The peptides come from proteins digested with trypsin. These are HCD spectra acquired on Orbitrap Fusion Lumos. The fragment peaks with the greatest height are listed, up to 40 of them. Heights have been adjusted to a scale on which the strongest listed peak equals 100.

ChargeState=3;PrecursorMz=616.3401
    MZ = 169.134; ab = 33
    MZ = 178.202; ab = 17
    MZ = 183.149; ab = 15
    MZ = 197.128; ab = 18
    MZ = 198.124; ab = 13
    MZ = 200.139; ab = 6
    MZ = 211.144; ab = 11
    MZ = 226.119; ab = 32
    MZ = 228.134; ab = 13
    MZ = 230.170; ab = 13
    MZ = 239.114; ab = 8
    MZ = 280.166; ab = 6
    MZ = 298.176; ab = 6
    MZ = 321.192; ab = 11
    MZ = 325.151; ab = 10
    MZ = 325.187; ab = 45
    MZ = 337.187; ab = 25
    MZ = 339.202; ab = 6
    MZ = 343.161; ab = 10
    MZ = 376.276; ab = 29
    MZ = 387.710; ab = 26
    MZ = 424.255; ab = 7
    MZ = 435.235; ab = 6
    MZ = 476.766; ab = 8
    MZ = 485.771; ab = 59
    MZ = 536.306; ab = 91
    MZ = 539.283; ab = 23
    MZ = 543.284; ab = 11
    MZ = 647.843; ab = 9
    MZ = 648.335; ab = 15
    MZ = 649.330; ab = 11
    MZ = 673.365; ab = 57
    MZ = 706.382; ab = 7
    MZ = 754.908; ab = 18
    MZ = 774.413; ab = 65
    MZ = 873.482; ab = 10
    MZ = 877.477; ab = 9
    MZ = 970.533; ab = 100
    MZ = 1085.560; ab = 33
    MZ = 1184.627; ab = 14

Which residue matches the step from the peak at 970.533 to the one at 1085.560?
A difference of 115.027 is observed; it matches aspartate (D), residue mass 115.027.

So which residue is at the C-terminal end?
Lysine (K)

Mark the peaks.
- PV-CO internal, 169.134
- a2, 183.149
- PV internal, 197.128
- PQ-CO internal, 198.124
- VQ-CO internal, 200.139
- b2, 211.144
- PQ internal, 226.119
- VQ internal, 228.134
- intact tag, 230.170
- TH internal, 239.114
- PVT-H2O internal, 280.166
- PVT internal, 298.176
- b3-H2O, 321.192
- QPV internal, 325.187
- y3(2+), 337.187
- b3, 339.202
- QVD internal, 343.161
- y1, 376.276
- y4(2+), 387.710
- PVQV internal, 424.255
- PVTH internal, 435.235
- y6-H2O(2+), 476.766
- y6(2+), 485.771
- y2, 536.306
- PVQVD internal, 539.283
- y7(2+), 543.284
- b12-NH3(2+), 647.843
- y9-NH3(2+), 648.335
- y3, 673.365
- y10(2+), 706.382
- y11(2+), 754.908
- y4, 774.413
- y5, 873.482
- b8, 877.477
- y6, 970.533
- y7, 1085.560
- y8, 1184.627

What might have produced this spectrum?
LPQPVQVDPVTHC[+57.0215]K[+229.1629] (confident)